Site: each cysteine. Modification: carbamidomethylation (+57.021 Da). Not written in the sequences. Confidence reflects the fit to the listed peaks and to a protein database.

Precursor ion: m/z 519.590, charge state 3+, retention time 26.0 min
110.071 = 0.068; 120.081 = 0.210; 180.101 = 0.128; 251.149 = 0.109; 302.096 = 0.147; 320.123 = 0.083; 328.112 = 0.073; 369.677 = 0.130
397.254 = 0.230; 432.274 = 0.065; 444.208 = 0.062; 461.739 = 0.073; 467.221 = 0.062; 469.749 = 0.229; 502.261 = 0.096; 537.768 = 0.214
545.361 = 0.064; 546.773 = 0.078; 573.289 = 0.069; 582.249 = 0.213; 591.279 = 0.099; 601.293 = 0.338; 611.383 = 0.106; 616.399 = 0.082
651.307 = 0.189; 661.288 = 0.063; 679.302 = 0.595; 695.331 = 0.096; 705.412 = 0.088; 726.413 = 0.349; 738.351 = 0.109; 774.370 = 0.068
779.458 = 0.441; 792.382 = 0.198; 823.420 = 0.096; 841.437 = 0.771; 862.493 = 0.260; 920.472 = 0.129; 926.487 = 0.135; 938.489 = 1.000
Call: FGDEGLPDDTIHIK
Chance of being right: 90%
Modified residues: none; Chemical formula: C69H105N17O24; Calculated mass: 1555.7518 Da; Bond coverage: 6 of 13; Measured neutral mass: 1555.748 Da; Residues the ladder does not order: F1-D3, E4-L6, T10-I11, H12-K14
Fragment matches:
imm. H 110.071
imm. F 120.081
int. IH 251.149
int. GDE 302.096
b3 320.123
int. PDD 328.112
y3 397.254
int. DTIH 467.221
y8++ 469.749
y5 611.383
int. PDDTIH 679.302
y6 726.413
y7-H2O 823.420
y7 841.437
y8-H2O 920.472
y8 938.489

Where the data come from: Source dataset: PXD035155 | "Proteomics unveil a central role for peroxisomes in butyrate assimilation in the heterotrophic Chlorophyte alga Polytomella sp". The origin of the sample is Polytomella sp. SAG 198.80. Recorded for this sample: strain: SAG 198.80; material: cells; medium: HBP medium with butyrate (1 gC/L); time: exponential growth phase. Proteolysis was carried out with trypsin. Measurements were performed with Q Exactive HF as the instrument.